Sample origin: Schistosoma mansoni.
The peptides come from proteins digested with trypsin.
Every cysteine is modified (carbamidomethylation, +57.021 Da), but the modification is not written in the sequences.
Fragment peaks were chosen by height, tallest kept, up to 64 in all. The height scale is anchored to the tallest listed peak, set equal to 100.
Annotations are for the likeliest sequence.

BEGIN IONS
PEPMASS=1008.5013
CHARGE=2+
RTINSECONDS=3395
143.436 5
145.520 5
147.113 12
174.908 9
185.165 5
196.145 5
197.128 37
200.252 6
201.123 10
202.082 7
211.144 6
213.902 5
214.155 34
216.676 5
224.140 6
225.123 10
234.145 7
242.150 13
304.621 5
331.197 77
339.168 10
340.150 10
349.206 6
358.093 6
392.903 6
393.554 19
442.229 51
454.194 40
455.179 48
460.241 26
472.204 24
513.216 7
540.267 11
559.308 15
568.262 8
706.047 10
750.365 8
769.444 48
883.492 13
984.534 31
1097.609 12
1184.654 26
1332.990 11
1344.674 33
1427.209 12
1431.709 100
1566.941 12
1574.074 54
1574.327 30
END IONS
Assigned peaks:
y1 147.11
y2 234.15
y3 331.20
y4 460.24
y5 559.31
y7 769.44
y8 883.49
y9 984.53
y10 1097.61
y11 1184.65
y12 1344.67
y13 1431.71
b2 242.15
b4 472.20
y4-H2O 442.23
b2-H2O 224.14
b2-NH3 225.12
b3-H2O 339.17
b3-NH3 340.15
b4-H2O 454.19
b4-NH3 455.18
b5-NH3 568.26
a2 214.16
internal-IS 201.12
internal-PI 211.14
Assignment: QIDDISCSLTNPIVEPSK (99%)
PTMs: only the fixed ones
Monoisotopic mass: 2014.9881 Da
Bonds covered: 14 of 17
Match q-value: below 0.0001
From protein: Putative carboxypeptidase regulatory region-containing (A0A3Q0KNW9)
Protein positions: 850-867
Organism: Schistosoma mansoni
Order not shown by the fragments: Q1-I2, P12-I13